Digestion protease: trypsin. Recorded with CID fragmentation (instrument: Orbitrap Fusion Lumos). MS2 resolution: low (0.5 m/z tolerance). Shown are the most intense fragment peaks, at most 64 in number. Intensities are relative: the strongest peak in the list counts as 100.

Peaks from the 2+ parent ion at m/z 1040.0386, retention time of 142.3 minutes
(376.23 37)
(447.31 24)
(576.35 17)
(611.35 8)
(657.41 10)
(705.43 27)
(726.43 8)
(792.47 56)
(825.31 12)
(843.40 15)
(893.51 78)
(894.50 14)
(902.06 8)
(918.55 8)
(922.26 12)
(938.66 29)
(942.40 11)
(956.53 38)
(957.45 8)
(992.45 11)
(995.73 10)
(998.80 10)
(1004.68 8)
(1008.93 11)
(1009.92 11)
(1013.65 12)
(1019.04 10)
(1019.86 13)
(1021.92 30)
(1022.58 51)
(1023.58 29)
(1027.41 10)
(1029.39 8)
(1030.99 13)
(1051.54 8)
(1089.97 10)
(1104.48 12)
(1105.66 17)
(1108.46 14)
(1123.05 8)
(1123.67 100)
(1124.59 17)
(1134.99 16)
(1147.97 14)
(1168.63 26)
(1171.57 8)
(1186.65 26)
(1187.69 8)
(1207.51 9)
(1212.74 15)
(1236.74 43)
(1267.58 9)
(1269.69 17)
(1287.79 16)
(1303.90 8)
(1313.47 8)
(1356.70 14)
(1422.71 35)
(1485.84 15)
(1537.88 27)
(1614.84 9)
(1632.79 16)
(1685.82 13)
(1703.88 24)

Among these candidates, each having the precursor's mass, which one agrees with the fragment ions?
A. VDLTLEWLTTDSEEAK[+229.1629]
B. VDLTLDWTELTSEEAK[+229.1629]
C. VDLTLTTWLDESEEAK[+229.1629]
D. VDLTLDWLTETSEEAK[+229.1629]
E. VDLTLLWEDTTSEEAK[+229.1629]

The answer is D, VDLTLDWLTETSEEAK[+229.1629]. Counting the matched b and y ions gives 11 for A, 15 for B, 9 for C, 18 for D and 11 for E.

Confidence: 99%
Fragment ions: y1 = 376.23 | y2 = 447.31 | y3 = 576.35 | b6 = 657.41 | y4 = 705.43 | y5 = 792.47 | b7 = 843.40 | y6 = 893.51 | y6 iso1 = 894.50 | b8 = 956.53 | b8 iso1 = 957.45 | y7 = 1022.58 | y7 iso1 = 1023.58 | precursor-H2O++ = 1030.99 | y8 = 1123.67 | y8 iso1 = 1124.59 | b10-H2O = 1168.63 | b10 = 1186.65 | b10 iso1 = 1187.69 | y9 = 1236.74 | b11-H2O = 1269.69 | b11 = 1287.79 | b12-H2O = 1356.70 | y10 = 1422.71 | b13-H2O = 1485.84 | y11 = 1537.88 | b14-H2O = 1614.84 | b14 = 1632.79 | b15-H2O = 1685.82 | b15 = 1703.88